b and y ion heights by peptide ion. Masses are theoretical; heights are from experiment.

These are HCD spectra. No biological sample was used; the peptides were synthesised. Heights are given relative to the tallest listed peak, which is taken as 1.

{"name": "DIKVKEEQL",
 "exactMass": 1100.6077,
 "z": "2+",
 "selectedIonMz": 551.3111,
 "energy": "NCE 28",
 "ms2": {"132.102": [0.13, "y1"],"229.118": [0.27, "b2"],"260.160": [0.13, "y2"],"357.213": [0.12, "b3"],"389.203": [0.03, "y3"],"421.735": [0.03, "b7^2"],"437.256": [1.00, "y7^2"],"456.282": [0.28, "b4"],"485.764": [0.31, "b8^2"],"493.798": [0.87, "y8^2"],"518.246": [0.04, "y4"],"584.377": [0.03, "b5"],"646.341": [0.42, "y5"],"713.419": [0.08, "b6"],"745.409": [0.83, "y6"],"842.462": [0.19, "b7"],"873.504": [0.82, "y7"],"970.520": [0.11, "b8"]}}

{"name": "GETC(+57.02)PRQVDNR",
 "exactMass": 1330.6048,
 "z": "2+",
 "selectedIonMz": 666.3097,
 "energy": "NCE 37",
 "ms2": {"175.119": [0.11, "y1"],"187.071": [0.09, "b2"],"288.119": [0.04, "b3"],"289.162": [1.00, "y2"],"404.189": [0.02, "y3"],"442.738": [0.03, "y7^2"],"448.150": [0.02, "b4"],"503.257": [0.02, "y4"],"522.754": [0.01, "y8^2"],"573.278": [0.12, "y9^2"],"631.316": [0.04, "y5"],"701.304": [0.03, "b6"],"829.362": [0.01, "b7"],"928.431": [0.02, "b8"],"1043.458": [0.59, "b9"],"1157.500": [0.03, "b10"]}}

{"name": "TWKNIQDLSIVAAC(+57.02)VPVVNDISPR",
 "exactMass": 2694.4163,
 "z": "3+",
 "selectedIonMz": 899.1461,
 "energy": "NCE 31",
 "ms2": {"175.119": [0.04, "y1"],"272.172": [0.06, "y2"],"288.134": [0.03, "b2"],"359.204": [0.06, "y3"],"416.229": [0.01, "b3"],"472.288": [0.08, "y4"],"498.777": [0.22, "y9^2"],"500.267": [0.02, "b8^2"],"543.783": [0.06, "b9^2"],"548.311": [0.02, "y10^2"],"600.325": [0.06, "b10^2"],"643.356": [0.03, "b5"],"649.859": [0.06, "b11^2"],"685.377": [0.04, "b12^2"],"701.358": [0.06, "y6"],"720.896": [0.02, "b13^2"],"771.415": [0.04, "b6"],"800.426": [0.11, "y7"],"886.442": [0.03, "b7"],"898.972": [0.14, "b16^2"],"996.547": [1.00, "y9"],"999.526": [0.04, "b8"],"1086.558": [0.06, "b9"],"1095.616": [0.08, "y10"],"1199.642": [0.07, "b10"],"1255.646": [0.11, "y11"],"1298.710": [0.05, "b11"],"1326.683": [0.08, "y12"],"1397.721": [0.05, "y13"],"1440.785": [0.02, "b13"]}}

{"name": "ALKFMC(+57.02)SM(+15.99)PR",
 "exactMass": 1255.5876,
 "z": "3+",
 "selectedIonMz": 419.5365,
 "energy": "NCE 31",
 "ms2": {"136.589": [0.04, "y2^2"],"175.119": [0.56, "y1"],"185.128": [0.21, "b2"],"272.172": [1.00, "y2"],"313.223": [0.05, "b3"],"460.292": [0.34, "b4"],"506.239": [0.69, "y4"],"536.740": [0.60, "y8^2"],"591.332": [0.16, "b5"],"593.282": [0.12, "y9^2"],"666.270": [0.51, "y5"],"797.310": [0.52, "y6"],"944.379": [0.73, "y7"]}}

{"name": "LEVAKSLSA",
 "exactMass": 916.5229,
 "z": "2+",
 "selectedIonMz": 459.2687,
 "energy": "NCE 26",
 "ms2": {"177.087": [0.15, "y2"],"243.134": [0.91, "b2"],"288.671": [0.01, "y6^2"],"290.171": [0.01, "y3"],"338.205": [0.04, "y7^2"],"342.202": [0.07, "b3"],"371.229": [0.01, "b7^2"],"377.203": [0.01, "y4"],"402.727": [0.01, "y8^2"],"413.239": [0.02, "b4"],"414.745": [0.01, "b8^2"],"505.298": [0.14, "y5"],"541.334": [0.01, "b5"],"576.335": [0.39, "y6"],"628.366": [0.05, "b6"],"675.404": [1.00, "y7"],"741.451": [0.03, "b7"],"804.446": [0.21, "y8"],"828.483": [0.02, "b8"]}}

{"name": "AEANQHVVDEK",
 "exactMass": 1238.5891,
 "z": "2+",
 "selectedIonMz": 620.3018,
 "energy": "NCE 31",
 "ms2": {"147.113": [0.30, "y1"],"201.087": [0.60, "b2"],"272.124": [0.13, "b3"],"276.155": [1.00, "y2"],"386.167": [0.09, "b4"],"391.182": [0.38, "y3"],"427.722": [0.02, "y7^2"],"484.743": [0.14, "y8^2"],"490.251": [0.35, "y4"],"514.226": [0.11, "b5"],"520.262": [0.67, "y9^2"],"584.783": [0.17, "y10^2"],"589.319": [0.22, "y5"],"651.284": [0.26, "b6"],"726.378": [0.45, "y6"],"750.353": [0.38, "b7"],"849.421": [0.20, "b8"],"854.437": [0.14, "y7"],"964.448": [0.68, "b9"],"968.480": [0.24, "y8"],"1039.517": [0.38, "y9"],"1093.491": [0.13, "b10"]}}